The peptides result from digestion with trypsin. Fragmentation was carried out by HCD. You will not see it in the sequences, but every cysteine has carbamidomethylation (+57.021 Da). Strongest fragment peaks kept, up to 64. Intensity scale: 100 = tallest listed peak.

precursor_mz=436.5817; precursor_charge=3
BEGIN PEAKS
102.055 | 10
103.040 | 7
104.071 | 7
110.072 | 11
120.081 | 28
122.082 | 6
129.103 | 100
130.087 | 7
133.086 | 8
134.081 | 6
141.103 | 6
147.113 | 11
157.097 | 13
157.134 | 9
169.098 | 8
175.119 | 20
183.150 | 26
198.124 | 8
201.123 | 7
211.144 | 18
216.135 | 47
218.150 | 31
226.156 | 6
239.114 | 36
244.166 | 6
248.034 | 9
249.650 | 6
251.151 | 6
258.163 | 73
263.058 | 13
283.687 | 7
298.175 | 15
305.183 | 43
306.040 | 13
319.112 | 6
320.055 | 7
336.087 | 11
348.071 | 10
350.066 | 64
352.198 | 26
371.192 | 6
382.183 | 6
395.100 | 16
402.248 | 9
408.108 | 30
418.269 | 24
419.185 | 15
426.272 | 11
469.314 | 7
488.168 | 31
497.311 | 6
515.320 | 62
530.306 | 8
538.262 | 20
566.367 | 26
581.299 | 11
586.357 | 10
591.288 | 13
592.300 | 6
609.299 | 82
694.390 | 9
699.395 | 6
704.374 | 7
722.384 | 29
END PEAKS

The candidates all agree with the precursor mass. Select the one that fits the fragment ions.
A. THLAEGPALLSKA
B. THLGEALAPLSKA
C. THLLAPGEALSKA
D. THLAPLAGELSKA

B

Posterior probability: 99%
Marked peaks: b6 at 609.299; y5^2 at 258.163; y5 at 515.320; int(SK) at 216.135; y3 at 305.183; b2 at 239.114; y2 at 218.150; b7 at 722.384; b3 at 352.198; int(PL-CO) at 183.150; y4 at 418.269; b5 at 538.262; int(PL) at 211.144; int(PLS) at 298.175; b6-H2O at 591.288; int(PLSK) at 426.272; H immonium at 110.072; y6 at 586.357; E immonium at 102.055; a7 at 694.390; int(SK-H2O) at 198.124; int(AP) at 169.098; y2-NH3 at 201.123; b7-H2O at 704.374; y5-NH3^2 at 249.650; int(LGEA) at 371.192; int(HL) at 251.151; int(AP-CO) at 141.103; y5-H2O at 497.311